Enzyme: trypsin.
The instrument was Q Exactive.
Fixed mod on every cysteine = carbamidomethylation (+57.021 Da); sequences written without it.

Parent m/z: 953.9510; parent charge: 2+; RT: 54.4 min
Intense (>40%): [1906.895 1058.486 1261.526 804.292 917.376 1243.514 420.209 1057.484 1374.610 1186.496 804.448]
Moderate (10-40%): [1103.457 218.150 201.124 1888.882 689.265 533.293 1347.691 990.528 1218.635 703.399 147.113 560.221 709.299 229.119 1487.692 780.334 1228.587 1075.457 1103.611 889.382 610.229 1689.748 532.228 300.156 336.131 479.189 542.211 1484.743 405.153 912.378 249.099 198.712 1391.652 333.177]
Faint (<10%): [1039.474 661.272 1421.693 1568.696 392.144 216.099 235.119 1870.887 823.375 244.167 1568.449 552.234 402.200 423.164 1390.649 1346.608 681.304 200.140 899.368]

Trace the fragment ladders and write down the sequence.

Since the precursor at m/z 953.9510 has charge 2+, its neutral mass is 1905.887 Da.

y ions read from the C-terminal end; the starting point is water plus a proton (19.018):
y1 147.113: +128.095 = K
y2 218.150: +71.037 = A
y3 333.177: +115.027 = D
y4 420.209: +87.032 = S
y5 533.293: +113.084 = L/I
y7 703.399: +170.106 = possibly A + V, or G + L/I (order not shown)
y8 804.448: +101.049 = T
y9 990.528: +186.080 = W
y10 1103.611: +113.083 = L/I
y11 1218.635: +115.024 = D
y12 1347.691: +129.056 = E
y13 1484.743: +137.052 = H
MH+ exceeds the last y ion by 422.15, corresponding to residues left unassigned

b series, read from the N-terminus, starting from a proton (1.007):
b2 249.099: +248.092 = possibly M(+15.99) + T (order not shown)
b3 336.131: +87.032 = S
b4 423.164: +87.033 = S
b5 560.221: +137.057 = H
b6 689.265: +129.044 = E
b7 804.292: +115.027 = D
b8 917.376: +113.084 = L/I
b9 1103.457: +186.081 = W
b11 1261.526: +158.069 = possibly A + S, or G + T (order not shown)
b12 1374.610: +113.084 = L/I
b13 1487.692: +113.082 = L/I
b15 1689.748: +202.056 = possibly D + S (order not shown)
Spacing between the final b ion and MH+ minus water: 199.14 = possibly A + K (order not shown)

Joining the ladders at b 1261.526 and y 703.399: 57.02 = G

What the steps support is {248.092}SSHEDLWTGLLSDAK; they leave the rest open. Leu and Ile weigh the same, so both are written L.

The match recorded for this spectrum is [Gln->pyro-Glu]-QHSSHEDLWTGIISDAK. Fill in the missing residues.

[Gln->pyro-Glu]-QH accounts for the 248.092 gap (calc. 248.091).
The peptide's calculated mass is 1905.886 Da.

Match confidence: 0.99
Fragment annotation: 147.113 -> y1, 200.140 -> y2-H2O, 201.124 -> y2-NH3, 218.150 -> y2, 229.119 -> int(DL), 249.099 -> b2, 333.177 -> y3, 336.131 -> b3, 402.200 -> y4-H2O, 405.153 -> b4-H2O, 420.209 -> y4, 423.164 -> b4, 532.228 -> a5, 533.293 -> y5, 542.211 -> b5-H2O, 552.234 -> b9^2, 560.221 -> b5, 661.272 -> a6, 689.265 -> b6, 703.399 -> y7, 804.292 -> b7, 804.448 -> y8, 889.382 -> a8, 899.368 -> b8-H2O, 917.376 -> b8, 990.528 -> y9, 1075.457 -> a9, 1103.457 -> b9, 1103.611 -> y10, 1186.496 -> b10-H2O, 1218.635 -> y11, 1243.514 -> b11-H2O, 1261.526 -> b11, 1346.608 -> a12, 1347.691 -> y12, 1374.610 -> b12, 1484.743 -> y13, 1487.692 -> b13, 1689.748 -> b15, 1906.895 -> precursor